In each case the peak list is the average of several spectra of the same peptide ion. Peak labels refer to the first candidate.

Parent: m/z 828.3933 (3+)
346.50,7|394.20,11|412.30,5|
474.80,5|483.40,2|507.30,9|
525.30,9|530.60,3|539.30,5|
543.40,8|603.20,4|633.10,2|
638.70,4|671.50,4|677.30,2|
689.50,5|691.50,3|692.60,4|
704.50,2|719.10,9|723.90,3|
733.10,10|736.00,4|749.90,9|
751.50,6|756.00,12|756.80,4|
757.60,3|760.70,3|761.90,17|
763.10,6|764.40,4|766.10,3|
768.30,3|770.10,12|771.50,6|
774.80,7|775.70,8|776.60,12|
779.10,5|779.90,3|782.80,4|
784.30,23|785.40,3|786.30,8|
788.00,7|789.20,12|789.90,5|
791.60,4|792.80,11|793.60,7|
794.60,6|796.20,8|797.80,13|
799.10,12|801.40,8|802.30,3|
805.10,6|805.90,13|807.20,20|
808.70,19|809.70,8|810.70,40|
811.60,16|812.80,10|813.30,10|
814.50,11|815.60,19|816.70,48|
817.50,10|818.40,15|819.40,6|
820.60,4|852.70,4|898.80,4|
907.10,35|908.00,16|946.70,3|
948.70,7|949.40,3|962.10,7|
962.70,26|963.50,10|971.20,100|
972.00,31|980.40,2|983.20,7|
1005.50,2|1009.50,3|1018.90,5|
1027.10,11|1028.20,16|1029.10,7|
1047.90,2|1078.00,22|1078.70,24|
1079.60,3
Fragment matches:
- 691.50: y6
- 733.10: y13++
- 776.60: y14++ +S
- 907.10: y16++ +C[Carbamidomethyl]T
- 971.20: y17++ +Q
- 1078.00: y19++ +TL
- 761.90: y20+++ +Q
- 543.40: b5
- 816.70: b15++
- 525.30: b5-H2O
- 813.30: b7-H2O
Best hit: EAQTLQC[Carbamidomethyl]TSSTAQEPC[Carbamidomethyl]PPKPPR
Estimated probability: 99%
Runners-up: none
Modified residues: carbamidomethylation on C7 and carbamidomethylation on C16
Calculated monoisotopic mass: 2482.1581 Da
Cleavages seen: 8 of 21

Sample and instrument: The sample was taken from Rattus norvegicus. Frag. method: CID. The fragment scans are low resolution (about ±0.5 m/z).